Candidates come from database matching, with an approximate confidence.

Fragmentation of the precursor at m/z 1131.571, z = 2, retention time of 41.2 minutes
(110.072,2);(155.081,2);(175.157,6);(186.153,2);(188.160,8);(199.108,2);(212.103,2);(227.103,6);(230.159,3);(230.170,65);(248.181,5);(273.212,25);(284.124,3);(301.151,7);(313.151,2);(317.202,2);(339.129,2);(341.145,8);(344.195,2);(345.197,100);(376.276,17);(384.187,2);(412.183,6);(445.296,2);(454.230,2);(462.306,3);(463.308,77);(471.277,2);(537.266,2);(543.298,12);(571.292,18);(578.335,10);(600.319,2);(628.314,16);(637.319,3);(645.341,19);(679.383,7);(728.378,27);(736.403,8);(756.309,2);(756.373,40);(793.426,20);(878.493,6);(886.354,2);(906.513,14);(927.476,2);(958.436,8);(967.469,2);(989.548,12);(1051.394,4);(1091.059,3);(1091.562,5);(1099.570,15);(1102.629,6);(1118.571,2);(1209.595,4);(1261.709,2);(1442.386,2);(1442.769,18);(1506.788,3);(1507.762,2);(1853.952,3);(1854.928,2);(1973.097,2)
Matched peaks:
internal PG 155.081
internal PE-CO 199.108
internal PGG 212.103
internal PE 227.103
cleaved tag 230.170
internal PEG 284.124
a1 317.202
internal PGGE 341.145
b1 345.197
y1 376.276
internal PEGQ 412.183
y2-H2O 445.296
internal PGGEL 454.230
y2 463.308
a3 543.298
b3 571.292
y3 578.335
a4 600.319
b4 628.314
y4 679.383
a5 728.378
y5 736.403
b5 756.373
y6 793.426
y7 906.513
b8 967.469
y8-CH4SO 989.548
parent-CH4SO++ 1099.570
y9-CH4SO 1102.629
b10 1209.595
y13-CH4SO 1442.769
y17-CH4SO 1853.952
Top candidate: [+229.1629]-DPEGQPGGELM[+15.9949]LGGTDSK[+229.1629], 99%
Elemental formula: C89[13C]8H158N22[15N]2O35S; Monoisotopic mass: 2261.1251 Da; Intensity explained: 79%; Measured neutral mass: 2261.127 Da

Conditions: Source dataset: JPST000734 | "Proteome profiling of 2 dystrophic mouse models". The biological material was derived from Mus musculus. The sample: strain: C57BL/6 background; material: tibialis anterior muscle; health: mixed: healthy and Duchenne muscular dystrophy models; multiplexed genotypes: wild type, mdx, mdx52 (3 mice each); fraction: IEF fraction 07. Protein digestion was performed with trypsin. Instrument and fragmentation method: Q Exactive, HCD.